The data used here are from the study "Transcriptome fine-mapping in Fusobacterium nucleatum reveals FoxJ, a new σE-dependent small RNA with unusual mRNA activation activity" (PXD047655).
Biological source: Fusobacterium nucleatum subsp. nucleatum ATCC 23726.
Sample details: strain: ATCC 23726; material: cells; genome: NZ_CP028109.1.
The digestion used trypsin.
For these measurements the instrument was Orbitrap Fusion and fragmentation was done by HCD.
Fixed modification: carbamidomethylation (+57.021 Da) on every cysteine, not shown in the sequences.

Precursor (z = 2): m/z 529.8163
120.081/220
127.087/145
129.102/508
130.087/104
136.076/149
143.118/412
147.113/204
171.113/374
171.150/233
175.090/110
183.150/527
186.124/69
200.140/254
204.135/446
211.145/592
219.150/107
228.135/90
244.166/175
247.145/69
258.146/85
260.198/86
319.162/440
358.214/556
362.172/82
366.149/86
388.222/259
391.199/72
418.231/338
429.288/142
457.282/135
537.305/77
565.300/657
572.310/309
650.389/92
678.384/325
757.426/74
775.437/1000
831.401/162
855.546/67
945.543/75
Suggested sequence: IGIPLFVDGK
Assignment confidence: 99%
Modifications: none | Formula: C51H83N11O13 | Calculated monoisotopic mass: 1057.6172 Da | Error: +0.8 ppm | Protein: NAD dependent epimerase/dehydratase family protein (HMPREF0397_1015, D5RCT0) | Position in protein: 184-193 | Order taken from the database: none
Identified fragments: 775.437 y7, 565.300 y5, 211.145 int(IP), 358.214 int(PLF), 183.150 int(IP-CO), 129.102 y1-H2O, 204.135 y2, 319.162 y3, 143.118 a2, 171.113 b2, 418.231 y4, 678.384 y6, 572.310 int(PLFVD), 388.222 y7++, 120.081 Imm-F, 147.113 y1, 457.282 int(PLFV), 219.150 int(FV-CO), 130.087 y1-NH3, 362.172 int(FVD), 945.543 y9, 757.426 y7-H2O, 186.124 y2-H2O, 247.145 int(FV)